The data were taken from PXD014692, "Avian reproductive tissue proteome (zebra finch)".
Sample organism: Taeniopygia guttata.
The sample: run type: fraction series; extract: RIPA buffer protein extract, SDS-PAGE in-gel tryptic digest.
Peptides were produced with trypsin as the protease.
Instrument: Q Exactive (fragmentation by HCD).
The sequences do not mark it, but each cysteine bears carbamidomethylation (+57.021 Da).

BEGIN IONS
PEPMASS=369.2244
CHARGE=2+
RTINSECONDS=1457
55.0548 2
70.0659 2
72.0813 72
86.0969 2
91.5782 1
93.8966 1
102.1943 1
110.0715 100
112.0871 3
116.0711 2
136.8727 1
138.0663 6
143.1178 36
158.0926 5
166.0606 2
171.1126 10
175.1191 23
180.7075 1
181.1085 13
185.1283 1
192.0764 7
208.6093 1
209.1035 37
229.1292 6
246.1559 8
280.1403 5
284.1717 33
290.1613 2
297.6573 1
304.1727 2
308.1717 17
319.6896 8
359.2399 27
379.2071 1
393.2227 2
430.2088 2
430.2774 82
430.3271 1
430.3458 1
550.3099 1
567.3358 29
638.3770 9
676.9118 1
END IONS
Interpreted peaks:
mz,ion
175.1191,y1 +R
246.1559,y2 +A
359.2399,y3 +L
430.2774,y4 +A
567.3358,y5 +H
284.1717,y5++
638.3770,y6 +A
319.6896,y6++
171.1126,b2 +VA
308.1717,b3 +H
379.2071,b4 +A
158.0926,y1-NH3
229.1292,y2-NH3
550.3099,y5-NH3
290.1613,b3-H2O
143.1178,a2
181.1085,int AH-CO
185.1283,int AL
209.1035,int AH
280.1403,int AHA
393.2227,int AHAL
72.0813,imm(V)
86.0969,imm(L/I)
110.0715,imm(H)
112.0871,imm(R-NH3)
Peptide candidates: {"VAHALAR": "firm"}
Molecular formula: C32H56N12O8; Calculated monoisotopic mass: 736.4344 Da; Error: -0.2 ppm; Intensity explained: 94%; Backbone bonds with an ion: 6 of 6; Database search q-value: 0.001; Neutral mass: 736.434 Da; Residues whose order the peaks leave open: none